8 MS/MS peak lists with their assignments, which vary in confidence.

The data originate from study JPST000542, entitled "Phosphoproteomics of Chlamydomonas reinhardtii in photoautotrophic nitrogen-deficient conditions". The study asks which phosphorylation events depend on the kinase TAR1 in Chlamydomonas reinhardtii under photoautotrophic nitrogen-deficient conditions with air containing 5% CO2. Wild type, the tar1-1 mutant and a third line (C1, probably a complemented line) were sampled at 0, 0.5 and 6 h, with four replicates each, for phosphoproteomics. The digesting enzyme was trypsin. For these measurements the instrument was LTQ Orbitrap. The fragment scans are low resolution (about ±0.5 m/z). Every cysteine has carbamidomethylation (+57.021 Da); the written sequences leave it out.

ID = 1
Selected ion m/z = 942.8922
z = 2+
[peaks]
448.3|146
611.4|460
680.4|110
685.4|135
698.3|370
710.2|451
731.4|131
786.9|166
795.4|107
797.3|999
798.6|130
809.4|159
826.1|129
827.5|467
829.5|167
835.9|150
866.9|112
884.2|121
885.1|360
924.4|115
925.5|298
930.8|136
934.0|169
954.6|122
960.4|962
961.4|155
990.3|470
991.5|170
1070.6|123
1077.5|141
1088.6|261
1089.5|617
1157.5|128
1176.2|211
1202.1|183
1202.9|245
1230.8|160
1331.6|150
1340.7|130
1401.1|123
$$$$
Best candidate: LTGDS(ph)ELEYSVYDEGK (90%); else LT(ph)GDSELEYSVYDEGK (10%)
Modified residues: phosphorylation on S5
Calculated monoisotopic mass: 1883.7714 Da
Matched peaks, taking the likeliest candidate: 448.3 = y4, 611.4 = y5, 698.3 = b7-H3PO4, 710.2 = y6, 786.9 = y14-H3PO4++, 797.3 = y7, 827.5 = b8-H3PO4, 835.9 = y14++, 925.5 = b8, 934.0 = precursor-H2O++, 960.4 = y8, 961.4 = y8 isotope, 990.3 = b9-H3PO4, 991.5 = b9-H3PO4 isotope, 1077.5 = b10-H3PO4, 1088.6 = b9, 1089.5 = y9, 1157.5 = b10-H2O, 1331.6 = y11

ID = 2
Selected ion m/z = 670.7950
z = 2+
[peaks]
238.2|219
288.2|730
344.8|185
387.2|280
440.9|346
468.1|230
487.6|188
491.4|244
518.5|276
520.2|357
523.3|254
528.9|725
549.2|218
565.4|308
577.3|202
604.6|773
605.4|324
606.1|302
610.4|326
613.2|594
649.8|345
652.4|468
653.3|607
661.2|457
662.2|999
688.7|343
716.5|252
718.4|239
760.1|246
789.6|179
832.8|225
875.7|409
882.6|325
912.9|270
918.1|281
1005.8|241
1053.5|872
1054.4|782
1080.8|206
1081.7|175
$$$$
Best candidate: APS(ph)SSNINSDLR (60%); else APSS(ph)SNINSDLR (20%); else APSSS(ph)NINSDLR (5%)
Matched peaks, taking the likeliest candidate: 238.2 = b3-H3PO4, 288.2 = y2, 604.6 = y5, 662.2 = precursor-H2O++, 1053.5 = b10

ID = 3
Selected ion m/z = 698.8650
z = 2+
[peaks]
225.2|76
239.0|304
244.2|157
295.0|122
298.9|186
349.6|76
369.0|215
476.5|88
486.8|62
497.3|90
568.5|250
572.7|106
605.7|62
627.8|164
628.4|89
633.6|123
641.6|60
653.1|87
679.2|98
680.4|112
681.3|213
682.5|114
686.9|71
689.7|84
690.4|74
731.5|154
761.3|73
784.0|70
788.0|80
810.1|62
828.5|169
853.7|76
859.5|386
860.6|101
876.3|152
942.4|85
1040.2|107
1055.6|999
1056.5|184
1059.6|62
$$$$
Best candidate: GT(ph)VSLGALFGGLPK (85%); else GTVS(ph)LGALFGGLPK (10%)
Modified residues: phosphorylation on T2
Calculated monoisotopic mass: 1395.7163 Da
Matched peaks, taking the likeliest candidate: 239.0 = b2, 244.2 = y2, 486.8 = y10++, 497.3 = b6-H3PO4, 681.3 = b8-H3PO4, 731.5 = y7, 761.3 = b8-H2O, 828.5 = b9-H3PO4, 859.5 = y9, 860.6 = y9 isotope, 942.4 = b11-H3PO4, 1055.6 = b12-H3PO4, 1056.5 = b12-H3PO4 isotope, 1059.6 = y11

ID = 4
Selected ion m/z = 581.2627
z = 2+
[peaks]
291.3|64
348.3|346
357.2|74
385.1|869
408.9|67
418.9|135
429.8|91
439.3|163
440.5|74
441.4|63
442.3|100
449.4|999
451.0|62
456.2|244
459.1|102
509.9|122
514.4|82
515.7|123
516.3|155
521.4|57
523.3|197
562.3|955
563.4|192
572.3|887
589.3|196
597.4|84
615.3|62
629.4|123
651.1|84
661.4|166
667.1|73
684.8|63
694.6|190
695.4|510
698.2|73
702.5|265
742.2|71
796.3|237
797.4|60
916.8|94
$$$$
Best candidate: EGS(ph)FVITGSGK (99%)
Modified residues: phosphorylation on S3
Calculated monoisotopic mass: 1160.5115 Da
Matched peaks: 291.3 = y3, 348.3 = y4, 439.3 = y9-H3PO4++, 449.4 = y5, 562.3 = y6, 563.4 = y6 isotope, 572.3 = precursor-H2O++, 615.3 = b6-H3PO4, 661.4 = y7, 695.4 = b6-H2O, 796.3 = b7-H2O, 797.4 = b7-H2O isotope

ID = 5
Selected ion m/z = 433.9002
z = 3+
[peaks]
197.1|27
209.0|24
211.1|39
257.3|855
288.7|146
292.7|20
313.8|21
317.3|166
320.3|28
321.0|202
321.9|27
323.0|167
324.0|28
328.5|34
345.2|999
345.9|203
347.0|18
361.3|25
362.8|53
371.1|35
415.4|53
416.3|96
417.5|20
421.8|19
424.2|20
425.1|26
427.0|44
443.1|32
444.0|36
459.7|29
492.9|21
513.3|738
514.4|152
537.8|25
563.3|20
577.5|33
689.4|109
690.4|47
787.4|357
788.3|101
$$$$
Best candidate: SKS(ph)PPPLPVAAR (70%); else S(ph)KSPPPLPVAAR (25%)
Matched peaks, taking the likeliest candidate: 257.3 = y5++, 288.7 = b6-H3PO4++, 313.8 = y6++, 317.3 = y3, 345.2 = b7-H3PO4++, 416.3 = y4, 513.3 = y5, 563.3 = b11++, 689.4 = b7-H3PO4, 690.4 = b7-H3PO4 isotope, 787.4 = b7, 788.3 = b7 isotope

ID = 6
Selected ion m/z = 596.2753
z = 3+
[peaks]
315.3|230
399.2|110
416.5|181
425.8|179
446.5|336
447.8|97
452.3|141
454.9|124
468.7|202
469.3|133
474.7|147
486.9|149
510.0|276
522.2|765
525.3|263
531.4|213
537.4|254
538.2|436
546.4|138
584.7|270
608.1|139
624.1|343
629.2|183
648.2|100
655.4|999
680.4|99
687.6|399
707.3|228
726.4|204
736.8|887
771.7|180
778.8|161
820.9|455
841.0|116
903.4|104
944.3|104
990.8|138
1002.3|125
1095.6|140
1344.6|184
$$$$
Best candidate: RS(ph)DPPAAGASAAGGPEPAK (90%); else RSDPPAAGAS(ph)AAGGPEPAK (10%)
Modified residues: phosphorylation on S2
Calculated monoisotopic mass: 1785.8047 Da
Matched peaks, taking the likeliest candidate: 315.3 = y3, 399.2 = y9++, 452.3 = b9++, 469.3 = y11-H2O++, 486.9 = b10-H2O++, 522.2 = b11-H2O++, 531.4 = b11++, 546.4 = b13-H3PO4++, 624.1 = b14++, 655.4 = y7, 726.4 = y8, 736.8 = b16++ or b17-H3PO4++, 820.9 = b18++, 903.4 = b9

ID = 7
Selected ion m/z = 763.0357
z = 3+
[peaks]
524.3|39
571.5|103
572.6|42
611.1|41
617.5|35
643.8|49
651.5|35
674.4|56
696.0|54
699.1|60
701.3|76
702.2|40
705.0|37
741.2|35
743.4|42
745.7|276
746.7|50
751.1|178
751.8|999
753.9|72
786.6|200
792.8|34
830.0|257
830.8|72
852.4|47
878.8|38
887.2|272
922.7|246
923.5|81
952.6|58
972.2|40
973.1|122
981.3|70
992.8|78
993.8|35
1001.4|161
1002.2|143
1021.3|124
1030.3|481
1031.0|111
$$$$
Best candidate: NNGGTANSPRPNALANS(ph)PVSLR (85%); else NNGGTANSPRPNALANSPVS(ph)LR (10%)
Modified residues: phosphorylation on S17
Calculated monoisotopic mass: 2286.0866 Da
Matched peaks, taking the likeliest candidate: 571.5 = y5, 572.6 = y5 isotope, 786.6 = y14++, 830.0 = y15++, 852.4 = y7, 887.2 = y16++, 922.7 = y17++, 973.1 = y18++, 981.3 = y20-H3PO4++, 1001.4 = y19++, 1030.3 = y20++

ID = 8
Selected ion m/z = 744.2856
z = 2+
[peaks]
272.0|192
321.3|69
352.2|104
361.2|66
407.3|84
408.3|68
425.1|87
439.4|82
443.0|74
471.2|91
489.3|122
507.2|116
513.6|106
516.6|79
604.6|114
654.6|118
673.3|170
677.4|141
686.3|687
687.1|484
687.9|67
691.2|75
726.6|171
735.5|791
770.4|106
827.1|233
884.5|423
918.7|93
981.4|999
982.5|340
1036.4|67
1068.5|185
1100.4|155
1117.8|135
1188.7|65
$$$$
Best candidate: M(ox)GGSASPGGPM(ox)SS(ph)PR (85%); else M(ox)GGSASPGGPM(ox)S(ph)SPR (10%)
Modified residues: oxidation on M1, oxidation on M11 and phosphorylation on S13
Calculated monoisotopic mass: 1486.5582 Da
Matched peaks, taking the likeliest candidate: 272.0 = y2, 321.3 = a4, 439.4 = y3, 443.0 = y8++, 489.3 = b6-H2O, 507.2 = b6, 673.3 = y5, 735.5 = precursor-H2O++, 770.4 = y6, 827.1 = y7, 884.5 = y8, 981.4 = y9, 982.5 = y9 isotope, 1068.5 = y10